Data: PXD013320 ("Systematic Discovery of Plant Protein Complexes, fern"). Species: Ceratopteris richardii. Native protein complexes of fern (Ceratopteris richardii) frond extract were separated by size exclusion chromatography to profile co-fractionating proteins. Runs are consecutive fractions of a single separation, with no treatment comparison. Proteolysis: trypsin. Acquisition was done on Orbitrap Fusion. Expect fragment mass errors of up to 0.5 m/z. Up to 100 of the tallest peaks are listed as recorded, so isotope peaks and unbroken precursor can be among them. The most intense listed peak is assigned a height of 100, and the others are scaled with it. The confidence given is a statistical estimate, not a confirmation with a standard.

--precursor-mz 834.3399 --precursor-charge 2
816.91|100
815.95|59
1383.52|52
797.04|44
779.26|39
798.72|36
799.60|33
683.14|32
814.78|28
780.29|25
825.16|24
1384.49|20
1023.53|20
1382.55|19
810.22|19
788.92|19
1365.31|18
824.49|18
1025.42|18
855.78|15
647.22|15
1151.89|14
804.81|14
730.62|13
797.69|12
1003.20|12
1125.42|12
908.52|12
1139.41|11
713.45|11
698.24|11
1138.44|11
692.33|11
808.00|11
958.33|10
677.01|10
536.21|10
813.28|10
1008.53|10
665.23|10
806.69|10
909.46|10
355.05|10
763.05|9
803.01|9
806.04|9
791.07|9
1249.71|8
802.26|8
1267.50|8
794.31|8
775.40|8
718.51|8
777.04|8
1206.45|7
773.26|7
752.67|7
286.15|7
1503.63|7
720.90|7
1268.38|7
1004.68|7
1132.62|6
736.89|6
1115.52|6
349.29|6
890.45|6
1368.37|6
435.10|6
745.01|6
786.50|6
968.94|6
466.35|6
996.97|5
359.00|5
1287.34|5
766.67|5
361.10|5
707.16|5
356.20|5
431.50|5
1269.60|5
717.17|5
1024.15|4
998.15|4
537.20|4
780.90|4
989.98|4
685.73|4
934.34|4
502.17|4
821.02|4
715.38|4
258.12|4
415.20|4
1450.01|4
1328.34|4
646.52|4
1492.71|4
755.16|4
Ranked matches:
1) WVDEDDENETSSNK | 99%
Mods: none | Formula: C67H98N18O32 | Calculated mass: 1666.6595 Da | Precursor error: +3.5 ppm | Explained intensity: 18% | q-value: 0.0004 | Protein match: CS domain-containing protein (KP509_31G034300, A0A8T2QYS4) | Residues: 108-121 | Precursor neutral mass: 1666.665 Da
Identified fragments:
m/z 258.12: a2
m/z 286.15: b2
m/z 435.10: y4
m/z 502.17: a4
m/z 536.21: y5
m/z 537.20: y5 13C
m/z 665.23: y6
m/z 779.26: y7
m/z 825.16: parent-H2O^2
m/z 890.45: y8-H2O
m/z 908.52: y8
m/z 1003.20: b8
m/z 1023.53: y9
m/z 1115.52: b9-NH3
m/z 1132.62: b9
m/z 1138.44: y10
m/z 1267.50: y11
m/z 1268.38: y11 13C
m/z 1382.55: y12
m/z 1503.63: b13-H2O